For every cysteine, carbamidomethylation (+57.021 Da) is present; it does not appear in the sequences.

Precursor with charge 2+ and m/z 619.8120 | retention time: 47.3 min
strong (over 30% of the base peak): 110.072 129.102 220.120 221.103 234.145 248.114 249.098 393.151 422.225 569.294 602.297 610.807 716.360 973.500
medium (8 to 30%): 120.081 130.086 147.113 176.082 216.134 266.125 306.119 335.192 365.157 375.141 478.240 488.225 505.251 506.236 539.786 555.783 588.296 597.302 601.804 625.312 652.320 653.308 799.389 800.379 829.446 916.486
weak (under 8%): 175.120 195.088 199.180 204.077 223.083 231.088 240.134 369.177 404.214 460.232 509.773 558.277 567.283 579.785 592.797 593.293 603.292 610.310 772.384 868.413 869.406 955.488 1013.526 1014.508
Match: QHGSLFFSTSK
Confidence in the match: high
PTMs: none
Calculated monoisotopic mass: 1237.6091 Da
Error: +0.3 ppm
Source protein: L-lactate dehydrogenase C chain (LDHC, P07864)
Taxon: Homo sapiens
Observed mass: 1237.609 Da
Order not fixed by the main ion series: none
Annotation:
y(1): 147.113
y(2): 234.145
y(3): 335.192
y(4): 422.225
y(5): 569.294
y(6): 716.360
y(7): 829.446
y(8): 916.486
y(9): 973.500
y(10)(2+): 555.783
b(2): 266.125
y(1)-H2O: 129.102
y(1)-NH3: 130.086
y(2)-H2O: 216.134
y(4)-H2O: 404.214
y(9)-H2O: 955.488
b(2)-H2O: 248.114
b(2)-NH3: 249.098
b(3)-NH3: 306.119
b(4)-NH3: 393.151
b(5)-H2O: 505.251
b(5)-NH3: 506.236
b(6)-H2O: 652.320
b(6)-NH3: 653.308
b(7)-H2O: 799.389
b(7)-NH3: 800.379
precursor-H2O(2+): 610.807
int(HG): 195.088
imm H: 110.072
imm F: 120.081

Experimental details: The sample analysed here came from Homo sapiens. The fragmentation method was HCD.